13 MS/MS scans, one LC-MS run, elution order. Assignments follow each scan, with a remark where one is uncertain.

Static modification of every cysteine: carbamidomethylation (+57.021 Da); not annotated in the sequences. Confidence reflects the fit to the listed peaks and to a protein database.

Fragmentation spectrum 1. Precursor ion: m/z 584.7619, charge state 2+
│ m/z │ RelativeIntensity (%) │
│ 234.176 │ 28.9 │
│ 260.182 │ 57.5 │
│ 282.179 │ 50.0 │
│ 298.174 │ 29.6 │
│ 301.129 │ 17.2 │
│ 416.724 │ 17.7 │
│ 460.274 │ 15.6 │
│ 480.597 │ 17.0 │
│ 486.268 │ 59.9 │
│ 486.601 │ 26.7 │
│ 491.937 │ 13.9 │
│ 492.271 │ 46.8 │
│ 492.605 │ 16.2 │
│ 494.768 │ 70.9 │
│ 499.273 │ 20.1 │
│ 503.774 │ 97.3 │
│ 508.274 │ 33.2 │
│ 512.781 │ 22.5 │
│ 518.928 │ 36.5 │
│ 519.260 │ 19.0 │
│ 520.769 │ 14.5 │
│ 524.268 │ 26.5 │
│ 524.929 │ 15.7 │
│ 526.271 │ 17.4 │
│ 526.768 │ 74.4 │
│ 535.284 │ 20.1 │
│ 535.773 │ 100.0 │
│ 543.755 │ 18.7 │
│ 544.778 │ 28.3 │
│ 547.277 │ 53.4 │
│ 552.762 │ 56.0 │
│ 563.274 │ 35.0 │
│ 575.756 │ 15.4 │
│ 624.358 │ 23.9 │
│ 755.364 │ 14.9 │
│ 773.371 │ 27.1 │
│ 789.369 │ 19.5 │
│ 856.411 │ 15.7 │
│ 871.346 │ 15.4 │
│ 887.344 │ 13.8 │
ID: R[+6.0201]PMSS[+79.9663]PEM[+15.9949]K[+4.0251]
Estimated confidence: very weak, 30%
Next best: R[+6.0201]PMS[+79.9663]SPEM[+15.9949]K[+4.0251] (very weak, 15%)
Too few site-determining ions to place the modification firmly.
Peak annotations for the first candidate: 234.176 -> y2-CH4SO; 260.182 -> b2; 298.174 -> y2; 460.274 -> y4-CH4SO; 524.268 -> y4; 535.773 -> parent-H3PO4^2; 547.277 -> b5-H3PO4; 552.762 -> parent-CH4SO^2; 575.756 -> parent-H2O^2; 773.371 -> b7-H3PO4; 871.346 -> b7

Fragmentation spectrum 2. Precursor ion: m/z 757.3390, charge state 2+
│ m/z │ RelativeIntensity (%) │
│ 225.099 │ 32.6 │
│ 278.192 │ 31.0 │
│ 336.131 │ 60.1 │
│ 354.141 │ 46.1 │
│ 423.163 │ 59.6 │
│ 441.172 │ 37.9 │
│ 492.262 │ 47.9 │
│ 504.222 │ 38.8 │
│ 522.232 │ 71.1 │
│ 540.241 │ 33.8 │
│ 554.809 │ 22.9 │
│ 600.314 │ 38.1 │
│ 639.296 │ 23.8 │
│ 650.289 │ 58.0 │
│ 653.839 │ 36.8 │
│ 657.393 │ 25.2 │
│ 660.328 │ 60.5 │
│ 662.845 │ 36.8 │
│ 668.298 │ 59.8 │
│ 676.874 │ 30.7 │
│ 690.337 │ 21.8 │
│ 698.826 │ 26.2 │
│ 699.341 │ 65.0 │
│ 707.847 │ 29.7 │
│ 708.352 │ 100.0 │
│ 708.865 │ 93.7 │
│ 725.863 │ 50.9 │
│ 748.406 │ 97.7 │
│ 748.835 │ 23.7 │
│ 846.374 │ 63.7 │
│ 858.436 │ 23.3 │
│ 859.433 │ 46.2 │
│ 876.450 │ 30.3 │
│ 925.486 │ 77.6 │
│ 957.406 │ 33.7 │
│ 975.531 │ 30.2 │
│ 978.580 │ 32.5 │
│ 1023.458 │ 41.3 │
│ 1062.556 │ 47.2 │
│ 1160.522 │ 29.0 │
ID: ESHSVQPTCS[+79.9663]AVK[+4.0251]
Estimated confidence: moderate, 70%
Next best: ESHSVQPT[+79.9663]CSAVK[+4.0251] (very weak, 20%)
Too few site-determining ions to place the modification firmly.
Peak annotations for the first candidate: 225.099 -> internal SH; 336.131 -> b3-H2O; 354.141 -> b3; 423.163 -> b4-H2O; 441.172 -> b4; 522.232 -> b5-H2O; 540.241 -> b5; 600.314 -> y11-H3PO4^2; 650.289 -> b6-H2O; 668.298 -> b6; 708.352 -> parent-H3PO4^2; 846.374 -> y7; 876.450 -> y8-H3PO4; 957.406 -> y8-NH3; 975.531 -> y9-H3PO4; 1062.556 -> y10-H3PO4; 1160.522 -> y10

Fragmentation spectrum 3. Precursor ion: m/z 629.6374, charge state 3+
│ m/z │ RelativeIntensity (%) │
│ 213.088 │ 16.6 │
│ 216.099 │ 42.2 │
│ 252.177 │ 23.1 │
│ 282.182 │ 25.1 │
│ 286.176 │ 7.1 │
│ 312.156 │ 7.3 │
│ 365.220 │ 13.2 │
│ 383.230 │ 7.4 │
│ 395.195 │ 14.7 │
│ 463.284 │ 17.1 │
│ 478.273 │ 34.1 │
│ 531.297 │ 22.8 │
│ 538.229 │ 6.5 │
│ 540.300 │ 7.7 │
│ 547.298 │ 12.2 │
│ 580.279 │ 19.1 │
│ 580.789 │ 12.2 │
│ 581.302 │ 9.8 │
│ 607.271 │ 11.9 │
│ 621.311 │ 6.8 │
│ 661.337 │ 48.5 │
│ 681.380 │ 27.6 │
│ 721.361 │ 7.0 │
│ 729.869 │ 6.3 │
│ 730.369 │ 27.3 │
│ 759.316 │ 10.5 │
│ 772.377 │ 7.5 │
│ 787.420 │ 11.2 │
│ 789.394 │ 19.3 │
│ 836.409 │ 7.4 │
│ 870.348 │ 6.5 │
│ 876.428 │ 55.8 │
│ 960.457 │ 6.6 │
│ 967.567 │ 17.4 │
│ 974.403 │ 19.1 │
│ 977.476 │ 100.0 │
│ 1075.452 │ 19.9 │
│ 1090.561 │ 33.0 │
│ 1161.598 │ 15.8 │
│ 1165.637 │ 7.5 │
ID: SQPDPVDT[+79.9663]PTSSK[+4.0251]PQSK[+4.0251]
Estimated confidence: strong, 85%
Peak annotations: 216.099 -> b2; 312.156 -> internal DPV; 463.284 -> y4; 607.271 -> b6-NH3; 681.380 -> y13-H3PO4^2; 721.361 -> y13-H2O^2; 730.369 -> y13^2; 787.420 -> y15-H3PO4^2; 836.409 -> y15^2; 967.567 -> y9; 1165.637 -> y11-H3PO4

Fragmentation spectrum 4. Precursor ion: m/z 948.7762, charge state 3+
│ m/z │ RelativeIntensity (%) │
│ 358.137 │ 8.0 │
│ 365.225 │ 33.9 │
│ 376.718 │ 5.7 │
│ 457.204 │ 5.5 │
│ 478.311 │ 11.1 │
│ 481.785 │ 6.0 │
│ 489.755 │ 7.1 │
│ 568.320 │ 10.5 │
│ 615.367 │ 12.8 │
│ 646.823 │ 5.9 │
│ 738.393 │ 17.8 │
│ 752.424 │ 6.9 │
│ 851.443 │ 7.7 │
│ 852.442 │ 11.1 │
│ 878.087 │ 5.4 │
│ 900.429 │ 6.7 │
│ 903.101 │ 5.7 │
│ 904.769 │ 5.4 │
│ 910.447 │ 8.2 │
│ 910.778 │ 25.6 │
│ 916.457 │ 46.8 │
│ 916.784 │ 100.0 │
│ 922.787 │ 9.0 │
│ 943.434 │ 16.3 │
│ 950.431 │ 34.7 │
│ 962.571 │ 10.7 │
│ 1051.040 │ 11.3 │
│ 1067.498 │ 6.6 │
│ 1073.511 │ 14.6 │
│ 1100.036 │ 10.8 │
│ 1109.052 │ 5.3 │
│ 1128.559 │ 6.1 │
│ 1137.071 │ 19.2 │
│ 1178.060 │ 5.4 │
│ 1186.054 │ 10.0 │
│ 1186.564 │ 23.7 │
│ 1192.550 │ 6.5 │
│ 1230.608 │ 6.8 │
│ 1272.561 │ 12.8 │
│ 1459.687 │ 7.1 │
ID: SGSGSVGNGSSR[+6.0201]YS[+79.9663]PSQNSPIHHIPSR[+6.0201]
Estimated confidence: weak, 50%
Next best: SGSGSVGNGSS[+79.9663]R[+6.0201]YSPSQNSPIHHIPSR[+6.0201] (very weak, 15%); SGSGSVGNGS[+79.9663]SR[+6.0201]YSPSQNSPIHHIPSR[+6.0201] (very weak, 10%); SGSGSVGNGSSR[+6.0201]YSPSQNS[+79.9663]PIHHIPSR[+6.0201] (very weak, 5%)
Too few site-determining ions to place the modification firmly.
Peak annotations for the first candidate: 358.137 -> b5-H2O; 365.225 -> y3; 376.718 -> y6^2; 457.204 -> b6-H2O; 478.311 -> y4; 481.785 -> y8^2; 615.367 -> y5; 738.393 -> y13^2; 752.424 -> y6; 962.571 -> y8; 1051.040 -> y19-H3PO4^2; 1100.036 -> y19^2

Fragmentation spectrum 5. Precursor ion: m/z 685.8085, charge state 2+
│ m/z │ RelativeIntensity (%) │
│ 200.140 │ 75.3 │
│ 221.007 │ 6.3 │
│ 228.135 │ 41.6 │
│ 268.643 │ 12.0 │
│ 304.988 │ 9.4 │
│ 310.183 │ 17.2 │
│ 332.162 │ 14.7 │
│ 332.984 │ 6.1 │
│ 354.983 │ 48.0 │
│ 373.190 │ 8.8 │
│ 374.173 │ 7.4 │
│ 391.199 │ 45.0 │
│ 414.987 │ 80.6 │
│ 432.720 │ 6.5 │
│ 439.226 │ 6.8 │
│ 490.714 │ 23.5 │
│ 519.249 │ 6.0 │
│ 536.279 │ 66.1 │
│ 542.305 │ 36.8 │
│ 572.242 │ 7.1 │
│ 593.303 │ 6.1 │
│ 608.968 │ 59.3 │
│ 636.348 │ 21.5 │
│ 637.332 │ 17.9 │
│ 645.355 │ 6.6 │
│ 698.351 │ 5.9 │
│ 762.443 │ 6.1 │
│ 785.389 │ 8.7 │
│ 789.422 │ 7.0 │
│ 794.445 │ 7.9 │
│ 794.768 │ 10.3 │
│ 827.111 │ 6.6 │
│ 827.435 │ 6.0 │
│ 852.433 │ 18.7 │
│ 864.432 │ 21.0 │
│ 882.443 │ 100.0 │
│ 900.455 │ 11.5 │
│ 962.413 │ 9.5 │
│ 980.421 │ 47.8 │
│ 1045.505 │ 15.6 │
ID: NLYPSSS[+79.9663]PYTR[+6.0201]
Estimated confidence: moderate, 75%
Next best: NLYPSS[+79.9663]SPYTR[+6.0201] (very weak, 20%)
Too few site-determining ions to place the modification firmly.
Peak annotations for the first candidate: 200.140 -> a2; 228.135 -> b2; 373.190 -> b3-H2O; 374.173 -> b3-NH3; 391.199 -> b3; 490.714 -> y8^2; 542.305 -> y4; 572.242 -> y9^2; 785.389 -> y7-H3PO4; 882.443 -> y8-H3PO4; 962.413 -> y8-H2O; 980.421 -> y8; 1045.505 -> y9-H3PO4

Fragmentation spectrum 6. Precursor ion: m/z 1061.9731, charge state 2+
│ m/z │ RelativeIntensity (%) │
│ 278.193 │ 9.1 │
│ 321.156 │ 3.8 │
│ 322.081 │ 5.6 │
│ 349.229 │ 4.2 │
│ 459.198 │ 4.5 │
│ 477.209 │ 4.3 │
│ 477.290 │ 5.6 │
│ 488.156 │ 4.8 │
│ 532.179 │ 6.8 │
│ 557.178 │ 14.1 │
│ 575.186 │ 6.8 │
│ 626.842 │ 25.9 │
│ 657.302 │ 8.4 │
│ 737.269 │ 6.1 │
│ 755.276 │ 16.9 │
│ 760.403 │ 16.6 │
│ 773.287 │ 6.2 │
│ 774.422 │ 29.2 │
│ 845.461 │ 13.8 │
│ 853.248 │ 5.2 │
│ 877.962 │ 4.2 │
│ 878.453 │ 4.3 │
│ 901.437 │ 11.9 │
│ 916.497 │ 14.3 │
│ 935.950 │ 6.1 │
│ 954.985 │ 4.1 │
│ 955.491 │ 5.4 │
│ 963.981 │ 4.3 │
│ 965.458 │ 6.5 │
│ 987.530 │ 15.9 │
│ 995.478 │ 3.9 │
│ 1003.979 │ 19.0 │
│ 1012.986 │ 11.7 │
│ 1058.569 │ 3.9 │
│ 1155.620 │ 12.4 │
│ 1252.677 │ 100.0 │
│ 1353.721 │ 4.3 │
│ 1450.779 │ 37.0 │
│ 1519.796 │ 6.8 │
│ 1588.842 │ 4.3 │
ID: GPS[+79.9663]PSS[+79.9663]PTPPAAAAPAEQAPR[+6.0201]
Estimated confidence: strong, 95%
Peak annotations: 278.193 -> y2; 321.156 -> b4-H3PO4; 322.081 -> b3; 349.229 -> y3; 477.290 -> y4; 488.156 -> b5-H2O; 575.186 -> b6-H3PO4; 626.842 -> y13^2; 760.403 -> y16-H3PO4^2; 773.287 -> b8-H3PO4; 774.422 -> y7; 845.461 -> y8; 853.248 -> b8-H2O; 901.437 -> y18^2; 916.497 -> y9; 935.950 -> y19-H3PO4^2; 987.530 -> y10; 1012.986 -> parent-H3PO4^2; 1058.569 -> y11; 1155.620 -> y12; 1252.677 -> y13; 1353.721 -> y14; 1450.779 -> y15; 1519.796 -> y16-H3PO4

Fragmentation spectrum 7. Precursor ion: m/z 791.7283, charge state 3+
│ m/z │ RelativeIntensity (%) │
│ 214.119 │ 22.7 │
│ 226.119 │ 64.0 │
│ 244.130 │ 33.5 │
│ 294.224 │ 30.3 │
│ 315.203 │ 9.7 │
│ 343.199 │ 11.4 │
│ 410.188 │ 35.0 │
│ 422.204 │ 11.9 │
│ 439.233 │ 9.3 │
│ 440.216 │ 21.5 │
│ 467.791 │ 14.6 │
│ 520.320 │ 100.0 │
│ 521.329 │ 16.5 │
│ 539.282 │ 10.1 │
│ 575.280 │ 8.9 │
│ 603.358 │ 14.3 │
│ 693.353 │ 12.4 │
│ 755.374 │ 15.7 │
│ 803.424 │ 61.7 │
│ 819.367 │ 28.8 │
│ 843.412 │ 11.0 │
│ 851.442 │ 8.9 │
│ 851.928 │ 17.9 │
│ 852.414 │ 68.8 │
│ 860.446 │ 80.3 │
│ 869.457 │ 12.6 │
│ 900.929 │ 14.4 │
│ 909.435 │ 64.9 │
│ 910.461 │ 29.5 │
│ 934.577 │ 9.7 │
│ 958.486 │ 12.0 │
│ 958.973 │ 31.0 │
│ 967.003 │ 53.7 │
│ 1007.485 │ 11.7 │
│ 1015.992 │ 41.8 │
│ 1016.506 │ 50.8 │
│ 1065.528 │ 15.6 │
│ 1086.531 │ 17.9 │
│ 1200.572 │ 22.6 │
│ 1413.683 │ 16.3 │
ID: GSVVNVNPTNTR[+6.0201]PQSDT[+79.9663]PEIR[+6.0201]
Estimated confidence: strong, 85%
Peak annotations: 214.119 -> internal VN; 226.119 -> b3-H2O; 244.130 -> b3; 294.224 -> y2; 315.203 -> a4; 343.199 -> b4; 439.233 -> b5-H2O; 440.216 -> b5-NH3; 520.320 -> y4; 539.282 -> b6-NH3; 603.358 -> y5-H3PO4; 803.424 -> y14-H3PO4^2; 843.412 -> y14-H2O^2; 852.414 -> y14^2; 860.446 -> y15-H3PO4^2; 900.929 -> y15-NH3^2; 909.435 -> y15^2; 958.973 -> y16^2; 967.003 -> y17-H3PO4^2; 1007.485 -> y17-NH3^2; 1015.992 -> y17^2; 1065.528 -> y18^2

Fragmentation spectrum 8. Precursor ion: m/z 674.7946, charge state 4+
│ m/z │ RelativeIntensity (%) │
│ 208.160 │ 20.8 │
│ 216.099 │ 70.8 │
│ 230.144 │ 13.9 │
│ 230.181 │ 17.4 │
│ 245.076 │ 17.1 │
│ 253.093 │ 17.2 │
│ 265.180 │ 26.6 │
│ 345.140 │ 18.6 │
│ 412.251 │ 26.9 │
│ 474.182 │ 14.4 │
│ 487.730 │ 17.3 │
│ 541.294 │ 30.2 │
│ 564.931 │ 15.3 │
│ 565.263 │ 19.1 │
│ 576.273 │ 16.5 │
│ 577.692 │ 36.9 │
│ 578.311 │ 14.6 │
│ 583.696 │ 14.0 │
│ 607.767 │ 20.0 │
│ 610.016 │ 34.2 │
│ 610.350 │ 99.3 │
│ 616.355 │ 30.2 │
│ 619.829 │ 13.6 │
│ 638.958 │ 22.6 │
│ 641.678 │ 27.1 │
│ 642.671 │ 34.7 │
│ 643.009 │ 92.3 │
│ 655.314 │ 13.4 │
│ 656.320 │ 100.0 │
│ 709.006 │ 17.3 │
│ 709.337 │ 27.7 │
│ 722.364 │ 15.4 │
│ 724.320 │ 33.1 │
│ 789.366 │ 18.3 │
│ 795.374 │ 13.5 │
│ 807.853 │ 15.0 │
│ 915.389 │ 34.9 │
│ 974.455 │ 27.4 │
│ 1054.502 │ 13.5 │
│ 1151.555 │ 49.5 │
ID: SQEEPK[+4.0251]DTFEHDPSES[+79.9663]IDEFNK[+4.0251]
Estimated confidence: moderate, 65%
Next best: SQEEPK[+4.0251]DTFEHDPS[+79.9663]ESIDEFNK[+4.0251] (very weak, 25%)
Too few site-determining ions to place the modification firmly.
Peak annotations for the first candidate: 216.099 -> b2; 265.180 -> y2; 345.140 -> b3; 412.251 -> y3; 474.182 -> b4; 541.294 -> y4; 656.320 -> y5; 722.364 -> internal PK[+4.0251]DTFE; 724.320 -> b12^2; 807.853 -> b14-NH3^2; 915.389 -> b16-H3PO4^2; 1054.502 -> y9-H3PO4; 1151.555 -> y10-H3PO4

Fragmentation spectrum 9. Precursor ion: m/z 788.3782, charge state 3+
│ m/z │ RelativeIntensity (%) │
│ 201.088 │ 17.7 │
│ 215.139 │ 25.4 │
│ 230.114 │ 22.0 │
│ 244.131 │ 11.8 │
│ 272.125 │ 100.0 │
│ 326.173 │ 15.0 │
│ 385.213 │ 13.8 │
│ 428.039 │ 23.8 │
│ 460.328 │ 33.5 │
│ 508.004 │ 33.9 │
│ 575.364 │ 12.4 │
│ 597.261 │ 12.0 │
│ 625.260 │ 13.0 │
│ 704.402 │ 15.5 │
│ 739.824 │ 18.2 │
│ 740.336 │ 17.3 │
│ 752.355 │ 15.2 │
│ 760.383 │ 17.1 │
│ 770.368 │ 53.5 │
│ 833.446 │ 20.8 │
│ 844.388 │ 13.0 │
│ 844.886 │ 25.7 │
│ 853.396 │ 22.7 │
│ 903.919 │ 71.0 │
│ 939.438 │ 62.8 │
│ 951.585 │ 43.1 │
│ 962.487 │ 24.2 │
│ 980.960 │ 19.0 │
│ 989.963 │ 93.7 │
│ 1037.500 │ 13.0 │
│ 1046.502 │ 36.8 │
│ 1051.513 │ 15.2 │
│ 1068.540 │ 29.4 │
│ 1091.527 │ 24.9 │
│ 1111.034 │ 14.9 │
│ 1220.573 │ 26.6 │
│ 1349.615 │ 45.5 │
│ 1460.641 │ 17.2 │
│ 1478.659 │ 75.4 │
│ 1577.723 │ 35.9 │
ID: AAELTATQVEEEEEEEDFR[+6.0201]K[+4.0251]
Estimated confidence: very strong, 99%
Peak annotations: 201.088 -> internal AE; 215.139 -> internal LT; 230.114 -> internal TQ; 244.131 -> a3; 272.125 -> b3; 385.213 -> b4; 460.328 -> y3; 575.364 -> y4; 704.402 -> y5; 739.824 -> y11^2; 833.446 -> y6; 844.388 -> y13-H2O^2; 844.886 -> y13-NH3^2; 853.396 -> y13^2; 903.919 -> y14^2; 939.438 -> y15^2; 962.487 -> y7; 980.960 -> y16-H2O^2; 989.963 -> y16^2; 1037.500 -> y17-H2O^2; 1046.502 -> y17^2; 1091.527 -> y8; 1111.034 -> y18^2; 1220.573 -> y9; 1349.615 -> y10; 1460.641 -> y11-H2O; 1478.659 -> y11; 1577.723 -> y12

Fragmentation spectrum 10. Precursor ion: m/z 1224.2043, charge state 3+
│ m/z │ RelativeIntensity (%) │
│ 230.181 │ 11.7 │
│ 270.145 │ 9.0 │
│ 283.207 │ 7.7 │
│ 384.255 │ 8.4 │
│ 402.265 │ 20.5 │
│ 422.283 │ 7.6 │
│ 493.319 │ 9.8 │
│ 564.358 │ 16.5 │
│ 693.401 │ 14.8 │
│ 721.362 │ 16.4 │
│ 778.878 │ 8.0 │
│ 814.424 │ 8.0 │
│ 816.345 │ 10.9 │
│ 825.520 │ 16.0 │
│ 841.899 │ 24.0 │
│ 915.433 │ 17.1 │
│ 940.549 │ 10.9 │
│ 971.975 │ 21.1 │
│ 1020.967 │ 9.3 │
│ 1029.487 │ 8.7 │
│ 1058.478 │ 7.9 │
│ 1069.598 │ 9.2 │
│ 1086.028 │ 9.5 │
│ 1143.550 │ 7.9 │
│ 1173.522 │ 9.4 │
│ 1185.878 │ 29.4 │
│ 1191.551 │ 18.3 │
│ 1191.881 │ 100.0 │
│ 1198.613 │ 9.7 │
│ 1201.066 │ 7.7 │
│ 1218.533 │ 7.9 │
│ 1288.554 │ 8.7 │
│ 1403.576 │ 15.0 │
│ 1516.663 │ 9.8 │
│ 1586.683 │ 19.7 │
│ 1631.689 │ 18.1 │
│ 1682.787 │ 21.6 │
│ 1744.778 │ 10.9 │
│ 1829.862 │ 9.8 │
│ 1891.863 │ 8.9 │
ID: no confident match

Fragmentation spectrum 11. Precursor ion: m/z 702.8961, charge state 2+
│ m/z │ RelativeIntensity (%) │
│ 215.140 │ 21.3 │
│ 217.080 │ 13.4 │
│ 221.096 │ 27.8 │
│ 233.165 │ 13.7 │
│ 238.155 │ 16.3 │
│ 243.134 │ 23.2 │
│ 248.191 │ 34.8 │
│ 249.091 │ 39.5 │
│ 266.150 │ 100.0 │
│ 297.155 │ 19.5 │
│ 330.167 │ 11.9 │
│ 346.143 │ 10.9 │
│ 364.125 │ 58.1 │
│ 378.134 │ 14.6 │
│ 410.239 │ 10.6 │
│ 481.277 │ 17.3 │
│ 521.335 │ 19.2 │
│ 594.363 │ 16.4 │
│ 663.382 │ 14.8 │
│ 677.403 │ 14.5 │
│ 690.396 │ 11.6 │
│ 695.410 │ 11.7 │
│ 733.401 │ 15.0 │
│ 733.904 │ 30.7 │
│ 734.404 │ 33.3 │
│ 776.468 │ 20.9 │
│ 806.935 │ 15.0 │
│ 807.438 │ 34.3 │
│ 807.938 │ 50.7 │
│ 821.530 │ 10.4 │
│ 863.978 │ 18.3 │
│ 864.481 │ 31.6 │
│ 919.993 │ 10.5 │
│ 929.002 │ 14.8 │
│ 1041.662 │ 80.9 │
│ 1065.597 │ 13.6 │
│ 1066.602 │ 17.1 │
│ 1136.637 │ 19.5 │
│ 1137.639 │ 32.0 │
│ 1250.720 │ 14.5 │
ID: not identified

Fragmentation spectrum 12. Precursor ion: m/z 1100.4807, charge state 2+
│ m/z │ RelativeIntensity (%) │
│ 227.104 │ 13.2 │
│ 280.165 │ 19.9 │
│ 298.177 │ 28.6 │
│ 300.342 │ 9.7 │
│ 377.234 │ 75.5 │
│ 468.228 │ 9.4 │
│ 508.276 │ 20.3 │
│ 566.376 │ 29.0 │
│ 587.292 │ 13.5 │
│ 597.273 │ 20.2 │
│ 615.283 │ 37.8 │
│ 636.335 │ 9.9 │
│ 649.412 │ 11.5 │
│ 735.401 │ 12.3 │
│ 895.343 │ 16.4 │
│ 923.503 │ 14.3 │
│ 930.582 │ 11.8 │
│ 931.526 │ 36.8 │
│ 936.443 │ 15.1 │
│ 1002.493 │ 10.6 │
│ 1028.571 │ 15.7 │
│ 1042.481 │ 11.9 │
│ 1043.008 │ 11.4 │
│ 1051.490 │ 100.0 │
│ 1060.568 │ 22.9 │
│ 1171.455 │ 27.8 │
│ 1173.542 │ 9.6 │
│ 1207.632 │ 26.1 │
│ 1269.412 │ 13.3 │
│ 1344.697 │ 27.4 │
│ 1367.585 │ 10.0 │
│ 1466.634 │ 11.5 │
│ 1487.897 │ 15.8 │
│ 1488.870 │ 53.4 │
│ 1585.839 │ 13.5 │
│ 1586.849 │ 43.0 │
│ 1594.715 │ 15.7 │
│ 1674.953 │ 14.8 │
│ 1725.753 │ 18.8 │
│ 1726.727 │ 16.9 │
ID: TEDS[+79.9663]DDIHFEPVVQMPEK[+4.0251]
Estimated confidence: weak, 55%
Next best: T[+79.9663]EDSDDIHFEPVVQMPEK[+4.0251] (weak, 45%)
Too few site-determining ions to place the modification firmly.
Peak annotations for the first candidate: 227.104 -> internal EP; 377.234 -> y3; 508.276 -> y4; 636.335 -> y5; 735.401 -> y6; 895.343 -> b8-H3PO4; 931.526 -> y8; 936.443 -> y16-H3PO4^2; 1051.490 -> parent-H3PO4^2; 1060.568 -> y9; 1171.455 -> b10-H3PO4; 1207.632 -> y10; 1344.697 -> y11; 1367.585 -> b12-H3PO4; 1466.634 -> b13-H3PO4; 1594.715 -> b14-H3PO4; 1725.753 -> b15-H3PO4

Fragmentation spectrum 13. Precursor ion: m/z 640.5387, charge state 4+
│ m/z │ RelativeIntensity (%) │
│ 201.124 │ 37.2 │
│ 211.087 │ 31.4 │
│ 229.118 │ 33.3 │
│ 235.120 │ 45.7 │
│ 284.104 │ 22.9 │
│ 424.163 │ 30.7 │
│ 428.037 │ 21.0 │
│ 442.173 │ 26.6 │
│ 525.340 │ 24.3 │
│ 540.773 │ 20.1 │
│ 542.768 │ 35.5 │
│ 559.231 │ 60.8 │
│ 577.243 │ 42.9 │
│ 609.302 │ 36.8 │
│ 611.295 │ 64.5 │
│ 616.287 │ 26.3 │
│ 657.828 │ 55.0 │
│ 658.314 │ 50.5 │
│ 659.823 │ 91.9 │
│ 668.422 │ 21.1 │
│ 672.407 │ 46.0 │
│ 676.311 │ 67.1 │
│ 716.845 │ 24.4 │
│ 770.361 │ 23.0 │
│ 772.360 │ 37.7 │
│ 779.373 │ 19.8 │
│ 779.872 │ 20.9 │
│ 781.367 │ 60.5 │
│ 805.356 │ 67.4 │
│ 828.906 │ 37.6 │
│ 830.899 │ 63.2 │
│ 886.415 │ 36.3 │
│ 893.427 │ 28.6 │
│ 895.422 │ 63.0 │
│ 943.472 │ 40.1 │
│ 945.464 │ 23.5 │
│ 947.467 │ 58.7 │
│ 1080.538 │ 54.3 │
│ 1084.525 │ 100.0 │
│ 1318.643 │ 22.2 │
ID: YS[+79.9663]WGTVEVENPHHCDFLNLR[+6.0201]
Estimated confidence: weak, 55%
Next best: YSWGT[+79.9663]VEVENPHHCDFLNLR[+6.0201] (very weak, 30%)
Too few site-determining ions to place the modification firmly.
Peak annotations for the first candidate: 540.773 -> y8^2; 577.243 -> b5-H3PO4; 609.302 -> y9^2; 657.828 -> y10^2; 668.422 -> y5; 676.311 -> b6-H3PO4; 770.361 -> y12-H2O^2; 779.373 -> y12^2; 779.872 -> y12^2 M+1; 805.356 -> b7-H3PO4; 828.906 -> y13^2; 893.427 -> y14^2; 943.472 -> y7; 1080.538 -> y8

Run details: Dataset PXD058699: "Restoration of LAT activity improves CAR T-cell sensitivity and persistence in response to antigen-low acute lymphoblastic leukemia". Organism: Homo sapiens. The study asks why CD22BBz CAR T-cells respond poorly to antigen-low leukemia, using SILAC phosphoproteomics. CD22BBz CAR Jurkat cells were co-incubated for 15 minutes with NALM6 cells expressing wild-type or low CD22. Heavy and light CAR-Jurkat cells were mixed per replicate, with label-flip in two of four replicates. Conditions of this sample: strain: Jurkat (CD22BBz CAR clone) co-incubated with NALM6; material: cells; time: 15 min co-incubation; extract: phosphopeptides (TiO2 and Fe-NTA enrichment); fraction: high pH fraction 11. Peptides were produced with trypsin as the protease. Setup: Q Exactive HF-X, HCD.